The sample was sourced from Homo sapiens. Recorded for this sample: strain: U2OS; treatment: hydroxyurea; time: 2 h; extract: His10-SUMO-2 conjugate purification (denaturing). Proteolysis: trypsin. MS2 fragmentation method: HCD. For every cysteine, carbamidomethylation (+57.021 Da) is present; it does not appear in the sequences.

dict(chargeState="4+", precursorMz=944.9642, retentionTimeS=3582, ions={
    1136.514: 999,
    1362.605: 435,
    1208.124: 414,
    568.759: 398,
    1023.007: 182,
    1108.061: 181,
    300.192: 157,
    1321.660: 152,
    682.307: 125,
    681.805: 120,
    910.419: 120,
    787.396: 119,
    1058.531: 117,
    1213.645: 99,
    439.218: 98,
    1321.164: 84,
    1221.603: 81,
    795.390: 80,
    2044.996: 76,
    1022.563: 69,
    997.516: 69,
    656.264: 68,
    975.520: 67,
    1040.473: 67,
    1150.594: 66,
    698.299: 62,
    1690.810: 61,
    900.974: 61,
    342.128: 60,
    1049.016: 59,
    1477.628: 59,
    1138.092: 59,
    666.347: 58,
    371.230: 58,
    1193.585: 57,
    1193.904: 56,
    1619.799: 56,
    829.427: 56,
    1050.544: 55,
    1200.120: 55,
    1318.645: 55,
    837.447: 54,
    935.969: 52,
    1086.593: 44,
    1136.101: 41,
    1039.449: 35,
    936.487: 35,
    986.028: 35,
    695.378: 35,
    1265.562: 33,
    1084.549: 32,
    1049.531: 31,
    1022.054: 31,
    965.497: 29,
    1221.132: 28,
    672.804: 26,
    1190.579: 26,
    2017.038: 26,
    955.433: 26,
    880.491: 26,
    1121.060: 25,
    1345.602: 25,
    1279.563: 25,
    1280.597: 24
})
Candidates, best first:
1. TVVAPSAVAGKRPPEPTTPWQEDPEPEDENLYEK (90%)
Modifications: none
Formula: C167H254N42O58
Monoisotopic mass: 3775.8217 Da
Precursor mass error: +1.6 ppm
Explained intensity: 63%
Residues whose order the peaks leave open: T1-V3, P5-T18, P19-W20, Q21-E22, N30-L31, Y32-K34
Labelled peaks:
439.218,y3
666.347,y5
795.390,y6
910.419,y7
1039.449,y8
1136.514,y9
568.759,y9^2+
1265.562,y10
1362.605,y11
681.805,y11^2+
1477.628,y12
300.192,b3
371.230,b4
880.491,b18^2+
1022.054,b20^2+
1150.594,b22^2+
1208.124,b23^2+
1321.164,b25^2+
672.804,y11-H2O^2+
342.128,internal EDP
656.264,internal PWQED
698.299,internal PEDENL
682.307,y11^2+ isotope
1022.563,b20^2+ isotope
1321.660,b25^2+ isotope